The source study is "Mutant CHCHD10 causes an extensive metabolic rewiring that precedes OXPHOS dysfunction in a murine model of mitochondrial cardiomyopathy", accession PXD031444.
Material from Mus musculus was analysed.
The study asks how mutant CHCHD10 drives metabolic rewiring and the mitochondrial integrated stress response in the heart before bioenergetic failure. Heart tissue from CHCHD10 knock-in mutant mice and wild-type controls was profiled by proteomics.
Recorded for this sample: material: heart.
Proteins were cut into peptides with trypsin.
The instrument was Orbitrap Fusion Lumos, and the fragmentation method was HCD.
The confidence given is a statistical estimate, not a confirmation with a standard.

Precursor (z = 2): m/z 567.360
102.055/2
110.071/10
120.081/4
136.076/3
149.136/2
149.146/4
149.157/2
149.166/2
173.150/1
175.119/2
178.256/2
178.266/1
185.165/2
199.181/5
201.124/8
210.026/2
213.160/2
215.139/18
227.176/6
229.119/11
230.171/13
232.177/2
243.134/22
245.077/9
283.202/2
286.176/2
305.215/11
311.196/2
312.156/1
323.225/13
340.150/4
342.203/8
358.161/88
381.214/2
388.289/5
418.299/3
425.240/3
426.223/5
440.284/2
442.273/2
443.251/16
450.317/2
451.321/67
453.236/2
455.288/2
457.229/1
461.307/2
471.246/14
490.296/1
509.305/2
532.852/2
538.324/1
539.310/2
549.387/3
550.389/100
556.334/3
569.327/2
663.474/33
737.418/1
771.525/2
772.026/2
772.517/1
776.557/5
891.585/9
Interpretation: LEDLIVK(tmtpro)
Chance of being right: 95%
Chemical formula: C46[13C]7H93N9[15N]2O15 | Calculated monoisotopic mass: 1132.7028 Da | Explained intensity: 79% | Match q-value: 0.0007 | Source protein: Acetyl-CoA acetyltransferase, mitochondrial (Acat1, Q8QZT1) | Protein positions: 172-178 | Species: Mus musculus | Precursor neutral mass: 1132.705 Da | Residues the ladder does not order: L1-E2
What each peak is: 102.055 -> imm. E, 185.165 -> int(IV-CO), 199.181 -> int(LI-CO), 201.124 -> int(DL-CO), 213.160 -> int(IV), 215.139 -> a2, 227.176 -> int(LI), 229.119 -> int(DL), 243.134 -> b2, 245.077 -> int(ED), 305.215 -> intact tag, 340.150 -> b3-H2O, 342.203 -> int(DLI), 358.161 -> b3, 443.251 -> a4, 451.321 -> y1, 453.236 -> b4-H2O, 471.246 -> b4, 550.389 -> y2, 663.474 -> y3, 776.557 -> y4, 891.585 -> y5